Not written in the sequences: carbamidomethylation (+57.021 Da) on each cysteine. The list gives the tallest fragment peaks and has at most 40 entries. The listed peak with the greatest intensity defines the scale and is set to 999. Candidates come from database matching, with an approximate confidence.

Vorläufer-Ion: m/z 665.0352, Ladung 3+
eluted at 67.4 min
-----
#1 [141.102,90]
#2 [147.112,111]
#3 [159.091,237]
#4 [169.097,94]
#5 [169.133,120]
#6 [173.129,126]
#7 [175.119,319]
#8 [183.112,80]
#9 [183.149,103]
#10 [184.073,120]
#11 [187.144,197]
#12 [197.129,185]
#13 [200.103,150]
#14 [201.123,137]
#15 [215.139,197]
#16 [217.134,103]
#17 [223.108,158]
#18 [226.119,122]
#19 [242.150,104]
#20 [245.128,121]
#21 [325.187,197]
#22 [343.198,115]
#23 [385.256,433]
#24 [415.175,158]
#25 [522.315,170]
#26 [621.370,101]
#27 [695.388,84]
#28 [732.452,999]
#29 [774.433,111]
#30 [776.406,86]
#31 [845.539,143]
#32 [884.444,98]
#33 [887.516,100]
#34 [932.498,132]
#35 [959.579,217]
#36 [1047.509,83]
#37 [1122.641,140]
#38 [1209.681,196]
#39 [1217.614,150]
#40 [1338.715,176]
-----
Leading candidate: GALTLAQESYNLPLHPLR, probability 0.99
Molecular formula: C90H145N25O26
Precursor error: +2.3 ppm
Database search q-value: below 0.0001
Organism: Ovis aries
Residues whose order the peaks leave open: G1-L3, L5-Q7, P13-L14, P16-L17
Ion assignments:
mz,ion
732.452,y(6)
385.256,y(3)
175.119,y(1)
959.579,y(8)
215.139,LT internal
325.187,b(4)-H2O
187.144,LT-CO internal
1209.681,y(10)
197.129,LT-H2O internal
1338.715,y(11)
522.315,y(4)
200.103,AQ internal
845.539,y(7)
1122.641,y(9)
343.198,b(4)
242.150,b(3)

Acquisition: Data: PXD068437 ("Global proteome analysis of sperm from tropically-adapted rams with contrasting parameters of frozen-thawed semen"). This one is from Ovis aries. Sample details: strain: hair sheep. The sample was digested using trypsin. Tandem mass spectra were obtained on Q Exactive Plus.